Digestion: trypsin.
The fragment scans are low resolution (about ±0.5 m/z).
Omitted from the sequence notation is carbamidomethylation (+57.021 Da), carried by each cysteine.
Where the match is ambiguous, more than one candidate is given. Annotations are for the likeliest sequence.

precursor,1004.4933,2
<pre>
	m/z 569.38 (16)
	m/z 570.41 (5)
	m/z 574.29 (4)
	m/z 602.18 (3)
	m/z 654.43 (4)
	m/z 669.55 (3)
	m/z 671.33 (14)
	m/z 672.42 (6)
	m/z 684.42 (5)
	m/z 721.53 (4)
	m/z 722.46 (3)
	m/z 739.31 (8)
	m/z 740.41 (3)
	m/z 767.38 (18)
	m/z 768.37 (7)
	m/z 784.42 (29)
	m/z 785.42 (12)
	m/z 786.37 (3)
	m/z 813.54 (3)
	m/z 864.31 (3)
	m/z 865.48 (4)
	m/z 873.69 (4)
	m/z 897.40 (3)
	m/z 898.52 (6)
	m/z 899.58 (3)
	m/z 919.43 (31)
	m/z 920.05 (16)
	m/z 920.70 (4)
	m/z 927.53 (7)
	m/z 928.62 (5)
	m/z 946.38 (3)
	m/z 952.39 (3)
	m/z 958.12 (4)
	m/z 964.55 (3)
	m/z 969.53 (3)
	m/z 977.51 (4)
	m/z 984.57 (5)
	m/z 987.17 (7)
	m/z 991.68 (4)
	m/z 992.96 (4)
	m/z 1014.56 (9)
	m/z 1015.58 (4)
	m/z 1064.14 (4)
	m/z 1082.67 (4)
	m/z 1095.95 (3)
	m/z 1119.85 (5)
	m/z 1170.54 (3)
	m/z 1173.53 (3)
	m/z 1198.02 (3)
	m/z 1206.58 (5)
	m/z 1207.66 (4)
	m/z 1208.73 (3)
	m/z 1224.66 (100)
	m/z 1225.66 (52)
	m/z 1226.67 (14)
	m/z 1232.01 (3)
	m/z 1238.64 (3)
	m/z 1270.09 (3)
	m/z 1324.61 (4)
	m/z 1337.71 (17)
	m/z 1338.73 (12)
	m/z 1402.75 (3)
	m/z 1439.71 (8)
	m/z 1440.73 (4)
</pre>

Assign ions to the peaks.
[(569.38, "y5"), (684.42, "y6"), (813.54, "y7"), (927.53, "y8"), (1014.56, "y9"), (1224.66, "y11"), (1337.71, "y12"), (671.33, "b5"), (784.42, "b6"), (1324.61, "b11"), (1439.71, "b12"), (1206.58, "y11-H2O"), (767.38, "b6-NH3"), (977.51, "b8-NH3"), (570.41, "y5+i"), (672.42, "b5+i"), (768.37, "b6-NH3+i"), (785.42, "b6+i"), (1015.58, "y9+i"), (1225.66, "y11+i"), (1338.73, "y12+i"), (1440.73, "b12+i")]

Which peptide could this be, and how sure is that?
DFFNFLPLSNEDPSPIR 99%

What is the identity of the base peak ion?
m/z: 1224.66 | Ion: y11 | Description: the last 11 residues (PLSNEDPSPIR), charge 1+

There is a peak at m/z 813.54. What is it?
m/z 813.54 corresponds to y7, i.e. the last 7 residues (EDPSPIR), charge 1+.

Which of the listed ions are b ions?
b5, b6, b11 and b12.

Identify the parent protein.
Propionyl-CoA carboxylase beta chain, mitochondrial (CGI_10018049, K1RNB5), residues 279 to 295 (other genes whose proteins hold it: 1).